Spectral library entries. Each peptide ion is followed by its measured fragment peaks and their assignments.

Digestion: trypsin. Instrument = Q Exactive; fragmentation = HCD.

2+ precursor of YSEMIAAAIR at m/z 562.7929
101.071	0.06
102.055	0.13 <immonium E>
104.053	0.06 <immonium M>
110.072	0.18
116.071	0.02
119.049	0.04
120.081	0.28
129.102	0.13
130.086	0.10
136.064	0.03
136.076	1.00 <immonium Y>
136.085	0.02
141.066	0.02
143.118	0.03
145.098	0.07
147.113	0.15
155.081	0.02
157.134	0.02 <int. IA-CO>
158.093	0.02 <y1-NH3>
159.091	0.02
159.113	0.02
173.092	0.02
173.129	0.02
175.119	0.23 <y1>
178.086	0.11
183.149	0.03
185.093	0.06
185.129	0.02 <int. IA>
185.165	0.09
186.123	0.02
187.088	0.02
187.144	0.07
189.087	0.02 <int. SE-CO>
197.128	0.06
199.072	0.03 <int. SE-H2O>
199.180	0.02
200.140	0.05
202.082	0.03
203.139	0.04
205.099	0.03
207.113	0.02
211.144	0.02
212.103	0.02
215.139	0.07
215.284	0.06
217.082	0.08 <int. SE>
217.137	0.03 <int. MI-CO>
218.149	0.03
223.108	0.33 <a2>
228.135	0.02
233.092	0.25 <b2-H2O>
234.144	0.02
242.150	0.03
243.135	0.02
245.132	0.02 <int. MI>
249.159	0.03
251.104	0.17 <b2>
261.092	0.07 <int. EM>
266.125	0.02
271.177	0.02 <y2-NH3>
272.172	0.02
288.204	0.04 <y2>
301.489	0.02
301.521	0.02
302.116	0.02
334.140	0.02
348.124	0.08 <int. SEM>
359.241	0.08 <y3>
362.133	0.24 <b3-H2O>
363.204	0.02
380.145	0.20 <b3>
397.201	0.02
427.203	0.02
428.287	0.03
430.278	0.20 <y4>
431.287	0.02
435.191	0.02
464.259	0.02
483.193	0.02 <a4>
501.315	0.77 <y5>
511.184	0.02 <b4>
518.311	0.03
554.290	0.02
572.335	0.02
575.334	0.02
596.274	0.02
607.288	0.03
614.399	0.58 <y6>
745.439	0.49 <y7>
765.414	0.02
774.299	0.02
856.481	0.03 <y8-H2O>
866.473	0.03
874.483	0.46 <y8>
883.486	0.03
921.348	0.04
922.368	0.02
943.504	0.02 <y9-H2O>
961.517	0.39 <y9>
978.422	0.02
Confidence in the match: very high

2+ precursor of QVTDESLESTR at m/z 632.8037
101.071	0.09 <a1>
102.055	0.20 <immonium E>
115.087	0.07
120.081	0.21
129.066	0.08
129.103	0.33
130.087	0.22
133.043	0.34
133.061	0.04
135.039	0.08
141.102	0.04
147.076	0.06
147.113	0.47
155.118	0.07
168.066	0.05
171.077	0.04
171.092	0.18
173.092	0.18
173.128	0.06
175.120	0.29 <y1>
182.129	0.22
183.114	0.24
185.165	0.04
187.072	0.05
187.142	0.04
189.086	0.04
189.160	0.08
195.075	0.04
199.070	0.04
200.140	1.00 <a2>
201.086	0.15
201.123	0.15
203.102	0.18
210.123	0.06 <b2-H2O>
211.108	0.04 <b2-NH3>
212.103	0.04
213.086	0.07
214.119	0.04
215.140	0.05
215.895	0.05
215.915	0.05
216.098	0.05
217.082	0.21
225.124	0.05
228.135	0.28 <b2>
230.115	0.04
231.098	0.20
240.098	0.29
240.135	0.04
241.083	0.06
244.092	0.04
245.077	0.24
258.109	0.06
258.145	0.19
260.197	0.18
276.157	0.08
288.119	0.05
300.190	0.06
301.490	0.05
302.135	0.06
312.155	0.07 <b3-NH3>
346.123	0.05 <int. TDE>
352.116	0.05
353.181	0.05
363.200	0.07 <y3>
369.140	0.17
374.123	0.27
376.222	0.07
387.191	0.08
388.168	0.14
389.162	0.06
389.241	0.17
402.213	0.38
411.238	0.21
419.267	0.05
492.244	0.11 <y4>
505.263	0.06
509.727	0.05
518.287	0.05
518.731	0.06
605.321	0.13 <y5>
614.370	0.26
615.287	0.29
618.346	0.17
623.803	0.40 <precursor-H2O²⁺>
649.322	0.05
692.357	0.34 <y6>
746.398	0.06
821.400	0.23 <y7>
856.407	0.04
874.410	0.26
875.418	0.35
876.419	0.55
878.442	0.05
936.434	0.13 <y8>
1006.488	0.08
1020.455	0.05 <y9-NH3>
1035.426	0.06
1036.448	0.25
1037.476	0.67 <y9>
Confidence in the match: very high

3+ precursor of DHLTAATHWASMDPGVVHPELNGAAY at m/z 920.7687
101.071	0.08
110.072	0.41 <immonium H>
120.081	0.69
130.065	0.10
136.076	0.64 <immonium Y>
147.114	0.13
159.092	0.26 <immonium W>
165.055	0.29
165.103	0.33
171.113	0.09
173.128	0.07
182.082	0.90 <y1>
185.092	0.08
201.123	0.08
207.113	0.08
225.099	0.13 <a2>
236.066	0.09
253.093	1.00 <b2>
253.119	0.43 <y2>
259.108	0.13
276.134	0.35
314.149	0.09
332.161	0.14
366.178	0.44 <b3>
386.168	0.12
415.200	0.08 <b8-H2O²⁺>
424.207	0.18 <b8²⁺>
467.224	0.14 <b4>
490.278	0.10 <int. PGVVH>
517.248	0.20 <b9²⁺>
520.249	0.08 <b5-H2O>
552.766	0.19 <b10²⁺>
582.289	0.09 <int. PELNGA>
587.277	0.14 <b11-H2O²⁺>
596.282	0.19 <b11²⁺>
609.300	0.09 <b6>
636.302	0.08
653.319	0.08
692.352	0.13
710.334	0.17
710.809	0.08
719.319	0.32 <b13²⁺>
782.843	0.11
783.345	0.46
796.350	0.10 <b15²⁺>
807.385	0.08
813.046	0.15
813.387	0.28
819.407	0.08 <a8>
828.417	0.13
828.921	0.19
829.410	0.19
830.396	0.08
834.398	0.19 <y8>
837.059	0.11
847.407	0.20 <b8>
897.462	0.11
908.444	0.08
922.446	0.15
971.432	0.11
1000.516	0.11
1013.419	0.13
1014.438	0.08
1023.470	0.10
1071.559	0.27
1072.549	0.20
1073.472	0.09
1104.516	0.09 <b10>
1110.509	0.23
1120.432	0.15
1121.446	0.25
1142.607	0.20
1143.584	0.11
1176.486	0.12
1180.513	0.08
1185.530	0.14
1186.551	0.11
1191.549	0.09 <b11>
1198.555	0.11
1202.581	0.09
1219.065	0.14 <b23²⁺>
1233.532	0.08
1234.550	0.12
1238.556	0.08
1241.088	0.11
1254.599	0.13 <b24²⁺>
1255.098	0.41
1256.574	0.08
1275.551	0.08
1276.578	0.13
1290.611	0.24
1323.666	0.44 <y13>
1365.677	0.10
1385.612	0.08
1437.623	0.27 <b13>
1438.636	0.33 <b13 13C>
1564.672	0.08
1565.684	0.43
1567.672	0.11
1657.759	0.08
Confidence in the match: very high

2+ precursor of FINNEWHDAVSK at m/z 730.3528
101.071	0.04
110.072	0.06 <immonium H>
120.081	0.63 <immonium F>
129.103	0.21 <y1-H2O>
130.087	0.12 <y1-NH3>
147.113	0.23 <y1>
155.118	0.03
171.112	0.03 <int. AV>
182.129	0.10
183.113	0.15
183.150	0.07
199.108	0.03
200.139	0.35 <int. IN-CO>
201.098	0.04 <int. NN-CO>
210.125	0.08
211.107	0.04
211.144	0.03
212.066	0.03
216.135	0.11 <y2-H2O>
228.135	0.20 <int. IN>
229.094	0.09 <int. NN>
233.165	1.00 <a2>
234.145	0.58 <y2>
261.160	0.23 <b2>
281.161	0.07
282.145	0.18
299.173	0.12
301.515	0.04
307.144	0.11
325.187	0.03
333.213	0.08 <y3>
352.196	0.04
353.183	0.08
358.136	0.10 <int. NNE>
375.204	0.09 <b3>
378.181	0.21
404.251	0.14 <y4>
423.199	0.06 <int. HDAV>
444.221	0.03
456.254	0.04
472.220	0.03 <b4-NH3>
477.251	0.15
489.243	0.04 <b4>
510.213	0.03 <int. WHDA>
519.277	0.16 <y5>
543.256	0.06 <y9²⁺>
583.250	0.05
590.334	0.10
591.765	0.14 <y10-NH3²⁺>
600.276	0.33 <y10²⁺>
601.262	0.05 <b5-NH3>
605.760	0.03
609.277	0.06
618.291	0.08 <b5>
648.304	0.04
656.336	0.29 <y6>
656.819	0.13 <y11²⁺>
662.302	0.09
703.418	0.08
721.397	0.25
721.856	0.15
722.337	0.10
739.370	0.04
796.302	0.07
814.447	0.03
824.393	0.03
831.475	0.07
842.415	0.32 <y7>
852.348	0.03
855.490	0.03
867.336	0.09
890.448	0.07
902.511	0.12
903.502	0.03
941.431	0.05 <b7>
953.440	0.04 <y8-H2O>
965.535	0.04
966.398	0.12
971.461	0.14 <y8>
1003.555	0.12
1053.436	0.04
1056.458	0.09 <b8>
1064.604	0.04
1085.505	0.17 <y9>
1090.599	0.19
1110.452	0.04
1127.494	0.15 <b9>
1161.627	0.13
1181.516	0.05
1182.530	0.13 <y10-NH3>
1184.508	0.04
1199.545	0.53 <y10>
1209.512	0.04
1210.527	0.05
1226.562	0.13 <b10>
1232.670	0.26
1295.593	0.04 <b11-H2O>
1296.558	0.03 <b11-NH3>
1313.593	0.03 <b11>
1323.590	0.05
Confidence in the match: very high